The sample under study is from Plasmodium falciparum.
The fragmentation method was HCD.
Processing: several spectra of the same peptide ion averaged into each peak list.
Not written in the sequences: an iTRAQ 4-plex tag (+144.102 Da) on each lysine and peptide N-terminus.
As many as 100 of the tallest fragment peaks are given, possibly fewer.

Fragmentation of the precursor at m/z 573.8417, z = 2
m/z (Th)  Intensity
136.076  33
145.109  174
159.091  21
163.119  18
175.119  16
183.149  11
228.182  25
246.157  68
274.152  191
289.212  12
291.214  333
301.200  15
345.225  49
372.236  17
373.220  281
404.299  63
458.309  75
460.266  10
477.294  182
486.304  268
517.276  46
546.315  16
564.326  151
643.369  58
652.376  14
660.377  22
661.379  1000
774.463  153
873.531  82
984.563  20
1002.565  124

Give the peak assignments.
y1+ +K = 291.214, y2+ +W = 477.294, y3+ +S = 564.326, y4+ +P = 661.379, y5+ +L = 774.463, y6+ +V = 873.531, b1+ +E = 274.152, b2+ +V = 373.220, b3+ +L = 486.304, y2-NH3+ = 460.266, y3-H2O+ = 546.315, y4-H2O+ = 643.369, b5-H2O+ = 652.376, a1+ = 246.157, a2+ = 345.225, a3+ = 458.309, W immonium = 159.091, tag ion = 145.109

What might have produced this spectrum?
1. EVLPSWK (99%)

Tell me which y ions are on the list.
y1, y2, y3, y4, y5 and y6.